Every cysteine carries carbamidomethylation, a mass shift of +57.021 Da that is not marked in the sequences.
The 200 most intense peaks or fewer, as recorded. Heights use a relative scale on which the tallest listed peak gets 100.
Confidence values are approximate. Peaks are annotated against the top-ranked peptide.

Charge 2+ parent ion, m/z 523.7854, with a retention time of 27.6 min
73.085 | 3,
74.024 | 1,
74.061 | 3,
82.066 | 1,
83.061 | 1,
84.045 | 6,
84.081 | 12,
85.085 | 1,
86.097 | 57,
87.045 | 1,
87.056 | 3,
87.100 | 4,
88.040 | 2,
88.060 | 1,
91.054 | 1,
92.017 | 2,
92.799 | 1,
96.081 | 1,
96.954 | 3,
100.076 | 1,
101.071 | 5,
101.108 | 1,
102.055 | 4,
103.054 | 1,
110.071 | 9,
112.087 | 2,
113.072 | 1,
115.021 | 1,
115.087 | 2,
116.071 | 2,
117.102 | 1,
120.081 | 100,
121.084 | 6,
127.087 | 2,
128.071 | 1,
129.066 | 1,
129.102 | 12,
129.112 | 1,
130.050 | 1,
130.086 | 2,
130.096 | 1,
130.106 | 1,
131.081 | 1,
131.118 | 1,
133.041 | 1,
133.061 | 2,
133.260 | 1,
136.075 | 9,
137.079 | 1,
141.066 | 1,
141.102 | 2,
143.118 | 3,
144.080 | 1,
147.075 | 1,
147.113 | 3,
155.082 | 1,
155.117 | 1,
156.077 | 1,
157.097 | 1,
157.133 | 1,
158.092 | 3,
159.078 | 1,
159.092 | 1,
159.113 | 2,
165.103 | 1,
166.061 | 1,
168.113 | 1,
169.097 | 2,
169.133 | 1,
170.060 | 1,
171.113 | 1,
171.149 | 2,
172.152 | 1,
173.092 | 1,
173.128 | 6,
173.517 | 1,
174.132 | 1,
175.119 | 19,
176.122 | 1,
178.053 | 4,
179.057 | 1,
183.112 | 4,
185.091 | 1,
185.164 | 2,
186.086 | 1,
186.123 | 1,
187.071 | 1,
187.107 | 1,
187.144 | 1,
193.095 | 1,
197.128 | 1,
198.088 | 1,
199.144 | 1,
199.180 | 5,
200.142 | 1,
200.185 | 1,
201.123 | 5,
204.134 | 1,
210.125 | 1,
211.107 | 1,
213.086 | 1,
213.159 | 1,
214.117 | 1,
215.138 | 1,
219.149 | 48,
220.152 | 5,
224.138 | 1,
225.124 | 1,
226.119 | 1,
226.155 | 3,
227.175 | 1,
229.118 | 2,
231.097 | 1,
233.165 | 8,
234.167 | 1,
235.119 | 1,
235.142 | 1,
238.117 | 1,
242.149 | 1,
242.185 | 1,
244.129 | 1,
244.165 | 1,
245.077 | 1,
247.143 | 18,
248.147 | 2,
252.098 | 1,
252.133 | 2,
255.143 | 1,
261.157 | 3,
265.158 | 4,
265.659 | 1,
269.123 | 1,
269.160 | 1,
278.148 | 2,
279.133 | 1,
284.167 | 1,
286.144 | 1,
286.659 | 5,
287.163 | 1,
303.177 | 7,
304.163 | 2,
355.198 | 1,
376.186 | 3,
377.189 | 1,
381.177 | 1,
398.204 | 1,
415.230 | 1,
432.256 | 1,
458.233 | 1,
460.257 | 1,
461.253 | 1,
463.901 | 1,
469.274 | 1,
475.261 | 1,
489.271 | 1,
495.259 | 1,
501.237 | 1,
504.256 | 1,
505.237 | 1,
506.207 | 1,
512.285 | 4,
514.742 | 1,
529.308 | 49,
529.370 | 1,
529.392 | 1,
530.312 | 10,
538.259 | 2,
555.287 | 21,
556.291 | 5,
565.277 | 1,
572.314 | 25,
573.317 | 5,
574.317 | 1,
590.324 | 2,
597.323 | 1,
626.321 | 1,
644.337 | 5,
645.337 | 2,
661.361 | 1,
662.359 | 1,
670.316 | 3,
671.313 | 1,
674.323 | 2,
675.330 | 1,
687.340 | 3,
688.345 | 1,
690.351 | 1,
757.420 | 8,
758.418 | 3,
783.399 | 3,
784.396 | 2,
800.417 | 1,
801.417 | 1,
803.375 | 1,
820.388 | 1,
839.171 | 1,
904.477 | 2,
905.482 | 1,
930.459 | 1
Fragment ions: {"84.05": "immonium E-H2O", "86.10": "immonium L/I", "87.10": "immonium L/I M+1", "88.04": "immonium D", "102.06": "immonium E", "112.09": "immonium R-NH3", "120.08": "immonium F", "121.08": "immonium F M+1", "129.11": "immonium R", "158.09": "y1-NH3", "175.12": "y1", "176.12": "y1 M+1", "185.09": "int(DP-CO)", "201.12": "int(LD-CO)", "213.09": "int(DP)", "219.15": "a2", "220.15": "a2 M+1", "229.12": "int(LD)", "233.17": "int(FL-CO)", "234.17": "int(FL-CO) M+1", "247.14": "b2", "248.15": "b2 M+1", "261.16": "int(FL)", "269.16": "int(PK[Carbamyl])", "278.15": "y4-NH3++", "286.66": "y4++", "287.16": "y4++ M+1", "304.16": "y2", "376.19": "int(FLD)", "377.19": "int(FLD) M+1", "398.20": "int(PK[Carbamyl]E)", "458.23": "y3-NH3", "475.26": "b4", "555.29": "y4-NH3", "556.29": "y4-NH3 M+1", "572.31": "b5", "573.32": "b5 M+1", "574.32": "b5 M+2", "670.32": "y5-NH3", "687.34": "y5", "688.35": "y5 M+1", "783.40": "y6-NH3", "784.40": "y6-NH3 M+1", "800.42": "y6", "801.42": "y6 M+1", "930.46": "y7-NH3"}
Proposed peptide: VFLDPK[Carbamyl]ER
ID confidence: highly likely
Molecular formula: C47H75N13O14; Mass error: +0.6 ppm; Order taken from the database: V1-F2

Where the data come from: The digest was prepared with trypsin. The data were collected using HCD fragmentation.